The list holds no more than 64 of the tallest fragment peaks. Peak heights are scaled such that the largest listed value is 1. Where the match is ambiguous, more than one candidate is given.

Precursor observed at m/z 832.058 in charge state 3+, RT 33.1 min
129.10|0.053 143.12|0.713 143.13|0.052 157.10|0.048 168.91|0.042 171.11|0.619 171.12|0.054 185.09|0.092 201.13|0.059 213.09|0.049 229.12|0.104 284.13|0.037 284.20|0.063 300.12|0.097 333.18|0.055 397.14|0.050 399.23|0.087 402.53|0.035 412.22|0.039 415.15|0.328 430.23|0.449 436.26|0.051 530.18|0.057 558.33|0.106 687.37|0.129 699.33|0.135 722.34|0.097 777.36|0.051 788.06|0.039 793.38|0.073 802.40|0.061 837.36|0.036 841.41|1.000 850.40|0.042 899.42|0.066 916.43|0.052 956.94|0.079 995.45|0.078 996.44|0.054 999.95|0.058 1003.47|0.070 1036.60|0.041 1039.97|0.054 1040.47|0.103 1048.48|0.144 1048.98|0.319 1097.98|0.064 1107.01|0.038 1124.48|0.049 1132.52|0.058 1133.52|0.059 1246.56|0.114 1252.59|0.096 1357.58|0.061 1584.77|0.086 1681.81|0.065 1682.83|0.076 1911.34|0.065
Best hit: AVIDPSDDPPLQNESNDEKPGEK, probability 99%
Modifications: none
Theoretical neutral mass: 2493.1507 Da
Matched intensity: 79%
Organism: Trichoplusia ni
Neutral mass: 2493.152 Da
Order taken from the database: A1-V2, S6-D8, P10-Q12, G21-K23
Interpreted peaks: y15++ (841.41), a2 (143.12), b2 (171.11), y4 (430.23), DPSD internal (415.15), y19++ iso1 (1048.98), y19++ (1048.48), y6 (687.37), y11 (1246.56), y5 (558.33), ID internal (229.12), y19-NH3++ iso1 (1040.47), DPS internal (300.12), PS internal (185.09), b4 (399.23), y14 (1584.77), y9 (1003.47), y8-NH3 (899.42), y15 (1681.81), b3 (284.20), y12-NH3 (1357.58), y7 (802.40), ID-CO internal (201.13), y18++ (999.95), y10 (1132.52), y3 (333.18), y19-NH3++ (1039.97), y1-H2O (129.10), y8 (916.43), PPLQ internal (436.26), DP internal (213.09), PS-CO internal (157.10), y4-H2O (412.22), PGE internal (284.13)

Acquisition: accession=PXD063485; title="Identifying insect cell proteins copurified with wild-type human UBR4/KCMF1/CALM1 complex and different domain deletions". Organism(s): Trichoplusia ni. The sample: strain: High Five cells; material: purified recombinant human UBR4/KCMF1/CALM1 complex with copurified insect proteins; extract: HisTrap affinity and size-exclusion purification. Enzymatic digestion was performed using trypsin. Mass spectrometer: Orbitrap Exploris 480. Fragmentation method: HCD.